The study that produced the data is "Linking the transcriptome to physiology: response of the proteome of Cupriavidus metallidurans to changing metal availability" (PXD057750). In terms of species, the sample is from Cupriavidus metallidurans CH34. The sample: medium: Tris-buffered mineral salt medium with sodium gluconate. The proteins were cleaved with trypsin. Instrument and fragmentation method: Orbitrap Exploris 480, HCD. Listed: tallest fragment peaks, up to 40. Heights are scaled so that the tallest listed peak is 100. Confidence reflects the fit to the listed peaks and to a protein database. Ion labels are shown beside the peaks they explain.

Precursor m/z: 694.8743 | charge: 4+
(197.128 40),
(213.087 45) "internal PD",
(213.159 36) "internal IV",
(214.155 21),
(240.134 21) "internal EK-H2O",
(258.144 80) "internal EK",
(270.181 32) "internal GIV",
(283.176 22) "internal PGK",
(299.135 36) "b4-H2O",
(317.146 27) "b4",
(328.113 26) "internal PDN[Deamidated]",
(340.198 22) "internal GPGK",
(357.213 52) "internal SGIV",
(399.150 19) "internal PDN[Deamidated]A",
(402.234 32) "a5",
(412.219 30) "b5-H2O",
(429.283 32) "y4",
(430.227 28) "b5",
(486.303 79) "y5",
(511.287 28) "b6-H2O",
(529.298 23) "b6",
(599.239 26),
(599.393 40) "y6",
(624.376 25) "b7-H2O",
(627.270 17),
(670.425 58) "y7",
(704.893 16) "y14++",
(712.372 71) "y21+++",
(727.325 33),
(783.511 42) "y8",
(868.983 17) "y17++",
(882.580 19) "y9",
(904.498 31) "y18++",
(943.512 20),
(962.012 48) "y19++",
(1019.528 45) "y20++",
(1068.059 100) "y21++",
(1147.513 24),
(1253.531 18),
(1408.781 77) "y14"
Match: TASGIVIPDN[Deamidated]AAEKPDQGEVLAIGPGKK (firm)
Modified residues: deamidation on N10
Elemental formula: C121H202N32O42
Mass error: +1.0 ppm
Intensity explained: 86%
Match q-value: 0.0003
Source protein: Co-chaperonin GroES (groES, Q1LQS5)
Neutral mass: 2775.468 Da